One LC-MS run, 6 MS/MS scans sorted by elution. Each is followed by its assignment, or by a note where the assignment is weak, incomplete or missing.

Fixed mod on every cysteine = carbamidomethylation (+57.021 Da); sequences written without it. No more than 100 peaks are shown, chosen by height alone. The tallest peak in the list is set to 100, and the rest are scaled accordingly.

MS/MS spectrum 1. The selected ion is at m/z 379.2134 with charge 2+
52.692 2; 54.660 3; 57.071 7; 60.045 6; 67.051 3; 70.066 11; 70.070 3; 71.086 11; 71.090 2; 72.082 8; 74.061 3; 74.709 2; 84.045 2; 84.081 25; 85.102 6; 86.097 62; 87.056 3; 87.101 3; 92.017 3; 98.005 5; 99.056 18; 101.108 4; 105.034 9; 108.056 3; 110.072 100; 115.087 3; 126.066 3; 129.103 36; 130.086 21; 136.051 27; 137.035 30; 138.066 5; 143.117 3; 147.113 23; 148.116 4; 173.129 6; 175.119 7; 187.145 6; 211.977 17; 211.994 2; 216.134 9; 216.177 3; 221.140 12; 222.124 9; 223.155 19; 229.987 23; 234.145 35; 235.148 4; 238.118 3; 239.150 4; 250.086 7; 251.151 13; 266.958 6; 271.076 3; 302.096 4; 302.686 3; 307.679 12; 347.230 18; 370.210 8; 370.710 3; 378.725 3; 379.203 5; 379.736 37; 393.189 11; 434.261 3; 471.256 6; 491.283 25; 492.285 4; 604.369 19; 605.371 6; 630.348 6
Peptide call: not identified
Neutral mass: 756.412 Da

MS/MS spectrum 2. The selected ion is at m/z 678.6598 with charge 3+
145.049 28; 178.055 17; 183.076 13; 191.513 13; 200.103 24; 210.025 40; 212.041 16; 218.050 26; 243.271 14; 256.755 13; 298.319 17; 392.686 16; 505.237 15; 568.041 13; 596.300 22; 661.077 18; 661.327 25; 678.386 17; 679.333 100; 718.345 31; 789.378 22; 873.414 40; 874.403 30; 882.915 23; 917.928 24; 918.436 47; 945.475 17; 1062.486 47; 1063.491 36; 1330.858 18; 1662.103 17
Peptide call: unknown
Neutral mass: 2032.958 Da

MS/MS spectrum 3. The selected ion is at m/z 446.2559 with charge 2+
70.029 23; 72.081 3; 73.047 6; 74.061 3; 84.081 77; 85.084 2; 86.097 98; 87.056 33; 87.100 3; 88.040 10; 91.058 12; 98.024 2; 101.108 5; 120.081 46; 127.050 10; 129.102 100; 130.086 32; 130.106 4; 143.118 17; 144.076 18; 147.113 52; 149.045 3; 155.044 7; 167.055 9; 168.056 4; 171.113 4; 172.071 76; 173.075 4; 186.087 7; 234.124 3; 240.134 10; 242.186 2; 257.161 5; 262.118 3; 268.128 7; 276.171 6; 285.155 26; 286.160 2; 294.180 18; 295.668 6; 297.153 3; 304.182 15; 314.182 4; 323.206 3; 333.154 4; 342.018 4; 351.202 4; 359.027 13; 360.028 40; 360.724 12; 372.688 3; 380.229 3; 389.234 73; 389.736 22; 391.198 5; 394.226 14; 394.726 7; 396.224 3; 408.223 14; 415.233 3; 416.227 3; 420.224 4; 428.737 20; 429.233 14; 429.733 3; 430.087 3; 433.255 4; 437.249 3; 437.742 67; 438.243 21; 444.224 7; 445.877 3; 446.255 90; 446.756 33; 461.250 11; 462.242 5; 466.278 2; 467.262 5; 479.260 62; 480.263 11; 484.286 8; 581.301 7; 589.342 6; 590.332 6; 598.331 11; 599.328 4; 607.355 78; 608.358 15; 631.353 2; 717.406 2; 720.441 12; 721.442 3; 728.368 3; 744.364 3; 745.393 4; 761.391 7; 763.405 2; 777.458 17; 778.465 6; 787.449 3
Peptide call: no confident match
Neutral mass: 890.497 Da

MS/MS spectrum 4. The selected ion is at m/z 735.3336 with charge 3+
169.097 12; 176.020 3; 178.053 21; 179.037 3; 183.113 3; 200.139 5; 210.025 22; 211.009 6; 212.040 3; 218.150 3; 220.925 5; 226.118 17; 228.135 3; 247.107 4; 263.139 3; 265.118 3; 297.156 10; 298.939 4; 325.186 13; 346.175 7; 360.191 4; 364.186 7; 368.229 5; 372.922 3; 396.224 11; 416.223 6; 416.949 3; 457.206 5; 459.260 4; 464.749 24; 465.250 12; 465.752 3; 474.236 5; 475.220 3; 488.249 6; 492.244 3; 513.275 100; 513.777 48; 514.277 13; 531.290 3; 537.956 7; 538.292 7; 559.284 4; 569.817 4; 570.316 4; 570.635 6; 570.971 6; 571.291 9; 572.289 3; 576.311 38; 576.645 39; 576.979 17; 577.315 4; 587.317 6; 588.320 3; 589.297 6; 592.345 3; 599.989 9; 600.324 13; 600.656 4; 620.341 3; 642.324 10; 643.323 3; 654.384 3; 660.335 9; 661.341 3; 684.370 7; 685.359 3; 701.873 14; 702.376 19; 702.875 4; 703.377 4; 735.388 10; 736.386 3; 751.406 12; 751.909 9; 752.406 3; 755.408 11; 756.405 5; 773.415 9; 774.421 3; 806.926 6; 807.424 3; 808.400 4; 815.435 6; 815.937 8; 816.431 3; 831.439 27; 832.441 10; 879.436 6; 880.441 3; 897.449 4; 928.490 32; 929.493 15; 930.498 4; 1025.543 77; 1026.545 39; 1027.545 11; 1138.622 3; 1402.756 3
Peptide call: no peptide assigned
Neutral mass: 2202.979 Da

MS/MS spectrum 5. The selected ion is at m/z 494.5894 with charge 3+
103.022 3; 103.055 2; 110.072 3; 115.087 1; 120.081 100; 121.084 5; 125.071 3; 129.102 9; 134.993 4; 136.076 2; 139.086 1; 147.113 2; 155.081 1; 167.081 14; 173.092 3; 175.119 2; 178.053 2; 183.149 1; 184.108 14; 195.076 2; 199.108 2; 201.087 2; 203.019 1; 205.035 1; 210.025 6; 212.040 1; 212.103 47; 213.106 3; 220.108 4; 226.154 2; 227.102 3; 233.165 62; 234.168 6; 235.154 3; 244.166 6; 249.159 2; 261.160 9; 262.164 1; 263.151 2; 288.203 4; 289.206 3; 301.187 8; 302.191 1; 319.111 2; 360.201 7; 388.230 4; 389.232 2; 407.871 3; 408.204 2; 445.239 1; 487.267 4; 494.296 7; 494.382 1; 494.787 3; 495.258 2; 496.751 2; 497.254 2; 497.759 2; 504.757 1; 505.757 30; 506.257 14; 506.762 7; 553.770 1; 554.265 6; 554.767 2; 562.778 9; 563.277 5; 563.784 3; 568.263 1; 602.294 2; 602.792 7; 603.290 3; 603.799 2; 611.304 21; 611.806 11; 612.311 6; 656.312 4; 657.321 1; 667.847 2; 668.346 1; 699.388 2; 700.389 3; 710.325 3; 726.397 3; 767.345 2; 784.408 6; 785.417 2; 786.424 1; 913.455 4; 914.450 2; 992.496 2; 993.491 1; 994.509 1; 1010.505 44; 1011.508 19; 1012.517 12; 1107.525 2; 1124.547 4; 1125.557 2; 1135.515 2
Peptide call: no reliable match
Neutral mass: 1480.746 Da

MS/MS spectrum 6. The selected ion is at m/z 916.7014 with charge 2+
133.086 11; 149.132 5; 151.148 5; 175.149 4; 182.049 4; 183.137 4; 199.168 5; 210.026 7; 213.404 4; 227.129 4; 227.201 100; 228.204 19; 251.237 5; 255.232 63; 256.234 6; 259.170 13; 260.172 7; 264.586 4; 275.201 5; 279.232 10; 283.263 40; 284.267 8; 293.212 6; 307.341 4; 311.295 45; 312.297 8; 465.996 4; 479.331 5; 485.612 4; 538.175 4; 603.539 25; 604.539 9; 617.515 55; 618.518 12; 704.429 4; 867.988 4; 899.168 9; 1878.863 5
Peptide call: no peptide assigned
Neutral mass: 1831.388 Da

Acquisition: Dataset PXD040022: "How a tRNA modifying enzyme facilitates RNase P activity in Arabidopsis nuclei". Species: Nicotiana benthamiana. The study examines protein partners of Arabidopsis nuclear RNase P and RNase Z, focusing on the tRNA methyltransferase TRM1A. Tagged Arabidopsis TRM1A (CFP-HA) was transiently expressed in Nicotiana benthamiana leaves, alone or together with FLAG-tagged nuclear RNase Z (TRZ3), and co-purifying proteins were identified by immunoprecipitation and mass spectrometry in triplicate. Experimental condition: material: leaves; extract: immunoprecipitation. Digestion enzyme: trypsin. Acquired on Q Exactive.